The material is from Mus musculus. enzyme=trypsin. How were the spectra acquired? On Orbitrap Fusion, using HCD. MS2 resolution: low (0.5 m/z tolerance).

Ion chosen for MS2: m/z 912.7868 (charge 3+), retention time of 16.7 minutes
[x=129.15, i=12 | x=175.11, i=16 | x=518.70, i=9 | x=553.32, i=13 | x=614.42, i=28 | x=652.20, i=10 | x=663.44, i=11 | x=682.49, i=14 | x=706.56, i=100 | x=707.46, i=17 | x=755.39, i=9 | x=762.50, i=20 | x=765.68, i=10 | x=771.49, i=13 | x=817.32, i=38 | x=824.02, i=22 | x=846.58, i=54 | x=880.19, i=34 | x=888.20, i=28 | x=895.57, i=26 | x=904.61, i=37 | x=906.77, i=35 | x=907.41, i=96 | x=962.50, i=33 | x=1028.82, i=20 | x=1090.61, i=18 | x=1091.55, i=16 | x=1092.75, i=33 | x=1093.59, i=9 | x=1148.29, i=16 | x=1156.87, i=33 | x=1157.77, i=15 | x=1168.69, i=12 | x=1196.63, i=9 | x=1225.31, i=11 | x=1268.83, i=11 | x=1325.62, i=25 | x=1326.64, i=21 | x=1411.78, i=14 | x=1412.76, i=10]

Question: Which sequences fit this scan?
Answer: VTSHQEKEAWEPSHKEATMELLR, probability 99%

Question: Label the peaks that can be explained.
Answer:
y1: 175.11
b5: 553.32
y10(2+): 614.42
b11(2+): 663.44
y12(2+): 706.56
b13(2+): 755.39
y6: 762.50
y20(3+) or b21(3+): 817.32
b14(2+): 824.02
y22(3+): 880.19
b15(2+): 888.20
precursor-H2O(3+): 906.77
y8: 962.50
y9: 1090.61
y9+i: 1091.55
y18(2+): 1092.75
y19(2+): 1156.87
b20(2+): 1168.69
b10: 1196.63
y20(2+) or b21(2+): 1225.31
y21(2+): 1268.83
b11: 1325.62
b11+i: 1326.64
y12: 1411.78
y12+i: 1412.76

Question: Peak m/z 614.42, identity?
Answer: The ion y10(2+) gives the peak at m/z 614.42; it corresponds to the last 10 residues (HKEATMELLR), charge 2+.

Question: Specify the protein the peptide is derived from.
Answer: Protein Daple (Ccdc88c, Q6VGS5), residues 1023 to 1045; number of other genes with the same peptide: 1.

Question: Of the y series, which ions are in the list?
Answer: y1, y6, y8, y9, y10, y12, y18, y19, y21 and y22.